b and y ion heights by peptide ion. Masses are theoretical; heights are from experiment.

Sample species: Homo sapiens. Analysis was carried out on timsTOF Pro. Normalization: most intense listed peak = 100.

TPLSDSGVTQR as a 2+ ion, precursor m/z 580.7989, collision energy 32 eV
312.192   48 [b(3)]; 399.224   77 [b(4)]; 404.225   98 [y(3)]; 514.251   59 [b(5)]; 560.315   100 [y(5)]; 601.283   52 [b(6)]; 647.347   60 [y(6)]; 762.374   87 [y(7)]
849.406   90 [y(8)]; 962.490   84 [y(9)]; 1059.543   49 [y(10)]

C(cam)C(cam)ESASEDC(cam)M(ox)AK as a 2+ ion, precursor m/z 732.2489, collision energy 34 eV
537.143   11 [b(4)]; 640.243   81 [y(5)]; 769.286   23 [y(6)]; 856.318   71 [y(7)]; 927.355   58 [y(8)]; 1014.387   100 [y(9)]; 1143.429   10 [y(10)]

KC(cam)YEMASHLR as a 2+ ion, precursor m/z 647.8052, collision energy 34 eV
425.262   71 [y(3)]; 452.196   47 [b(3)]; 512.294   91 [y(4)]; 581.239   60 [b(4)]; 583.331   100 [y(5)]; 714.372   81 [y(6)]; 783.316   54 [b(6)]; 843.414   61 [y(7)]
1006.477   52 [y(8)]; 1120.491   29 [b(9)]; 1166.508   91 [y(9)]

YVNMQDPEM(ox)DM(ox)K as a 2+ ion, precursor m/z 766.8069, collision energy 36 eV
263.139   100 [b(2)]; 294.148   59 [y(2)]; 377.182   60 [b(3)]; 508.222   41 [b(4)]; 556.211   5 [y(4)]; 636.281   25 [b(5)]; 751.308   36 [b(6)]; 782.306   67 [y(6)]
897.333   24 [y(7)]; 1124.439   34 [b(9)]; 1270.475   41 [y(10)]

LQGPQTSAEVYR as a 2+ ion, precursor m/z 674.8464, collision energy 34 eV
242.150   38 [b(2)]; 299.171   57 [b(3)]; 437.251   39 [y(3)]; 566.293   39 [y(4)]; 625.330   18 [b(6)]; 637.330   84 [y(5)]; 724.362   62 [y(6)]; 825.410   100 [y(7)]
953.469   10 [y(8)]; 1050.521   27 [y(9)]; 1107.543   39 [y(10)]; 1235.601   4 [y(11)]

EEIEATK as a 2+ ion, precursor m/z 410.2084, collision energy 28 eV
248.160   94 [y(2)]; 259.092   72 [b(2)]; 372.177   61 [b(3)]; 448.240   100 [y(4)]; 561.324   63 [y(5)]; 673.304   81 [b(6)]; 690.367   62 [y(6)]

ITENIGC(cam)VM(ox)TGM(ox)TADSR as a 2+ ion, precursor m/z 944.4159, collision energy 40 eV
377.178   83 [y(3)]; 458.225   69 [b(4)]; 549.263   100 [y(5)]; 571.309   55 [b(5)]; 628.330   19 [b(6)]; 696.298   56 [y(6)]; 788.361   58 [b(7)]; 1001.403   84 [y(9)]
1100.471   34 [y(10)]; 1317.523   47 [y(12)]; 1430.607   60 [y(13)]; 1673.693   20 [y(15)]

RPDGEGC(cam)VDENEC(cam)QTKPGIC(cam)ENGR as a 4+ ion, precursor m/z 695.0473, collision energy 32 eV
346.183   23 [y(3)]; 386.656   25 [b(7)++]; 426.210   55 [b(4)]; 451.711   76 [y(8)++]; 555.252   74 [b(5)]; 566.282   80 [y(10)++]; 612.274   35 [b(6)]; 615.246   36 [b(11)++]
630.312   29 [y(11)++]; 635.257   36 [y(5)]; 710.327   100 [y(12)++]; 772.304   77 [b(7)]; 774.848   68 [y(13)++]; 805.362   30 [y(7)]; 831.870   6 [y(14)++]; 871.373   44 [b(8)]
902.415   69 [y(8)]; 953.905   45 [y(16)++]; 986.400   57 [b(9)]; 1003.439   23 [y(17)++]; 1030.510   45 [y(9)]; 1115.442   23 [b(10)]

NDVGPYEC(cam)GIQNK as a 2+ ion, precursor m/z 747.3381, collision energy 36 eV
230.077   46 [b(2)]; 261.156   17 [y(2)]; 329.146   21 [b(3)]; 386.167   25 [b(4)]; 389.214   21 [y(3)]; 483.220   16 [b(5)]; 502.298   25 [y(4)]; 559.320   34 [y(5)]
646.283   9 [b(6)]; 719.350   77 [y(6)]; 775.326   13 [b(7)]; 848.393   14 [y(7)]; 935.356   11 [b(8)]; 992.378   10 [b(9)]; 1011.456   23 [y(8)]; 1105.462   14 [b(10)]
1108.509   32 [y(9)]; 1165.531   100 [y(10)]; 1233.521   11 [b(11)]; 1264.599   11 [y(11)]; 1347.563   8 [b(12)]; 1379.626   12 [y(12)]

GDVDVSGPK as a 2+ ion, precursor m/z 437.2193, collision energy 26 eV
244.166   85 [y(2)]; 301.187   58 [y(3)]; 388.219   39 [y(4)]; 487.287   36 [y(5)]; 602.314   100 [y(6)]; 701.383   99 [y(7)]

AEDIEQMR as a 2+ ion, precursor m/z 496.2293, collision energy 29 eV
316.114   84 [b(3)]; 434.218   94 [y(3)]; 563.261   93 [y(4)]; 676.345   54 [y(5)]; 791.372   100 [y(6)]; 920.414   45 [y(7)]

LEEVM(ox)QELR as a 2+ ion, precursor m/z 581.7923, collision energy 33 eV
372.177   100 [b(3)]; 417.246   33 [y(3)]; 471.245   22 [b(4)]; 545.304   54 [y(4)]; 692.340   44 [y(5)]; 791.408   67 [y(6)]; 875.382   41 [b(7)]; 920.451   65 [y(7)]
1049.493   42 [y(8)]

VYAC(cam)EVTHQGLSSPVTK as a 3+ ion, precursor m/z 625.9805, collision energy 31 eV
248.160   4 [y(2)]; 263.139   7 [b(2)]; 334.176   5 [b(3)]; 347.229   2 [y(3)]; 366.219   1 [y(7)++]; 444.282   13 [y(4)]; 458.759   2 [y(9)++]; 480.716   1 [b(8)++]
494.207   1 [b(4)]; 527.288   7 [y(10)++]; 531.314   7 [y(5)]; 544.745   1 [b(9)++]; 573.256   1 [b(10)++]; 577.812   10 [y(11)++]; 618.346   14 [y(6)]; 623.249   2 [b(5)]
627.346   6 [y(12)++]; 629.798   2 [b(11)++]; 673.314   1 [b(12)++]; 691.867   13 [y(13)++]; 716.830   1 [b(13)++]; 722.318   1 [b(6)]; 731.430   4 [y(7)]; 765.356   1 [b(14)++]
771.883   33 [y(14)++]; 788.451   18 [y(8)]; 807.401   100 [y(15)++]; 823.365   1 [b(7)]; 865.414   1 [b(16)++]; 888.933   28 [y(16)++]; 916.510   13 [y(9)]; 960.424   2 [b(8)]
1053.569   8 [y(10)]; 1088.483   1 [b(9)]; 1145.504   1 [b(10)]; 1154.616   9 [y(11)]; 1253.685   2 [y(12)]; 1258.589   1 [b(11)]; 1345.620   1 [b(12)]; 1382.727   2 [y(13)]
1529.705   1 [b(14)]; 1542.758   1 [y(14)]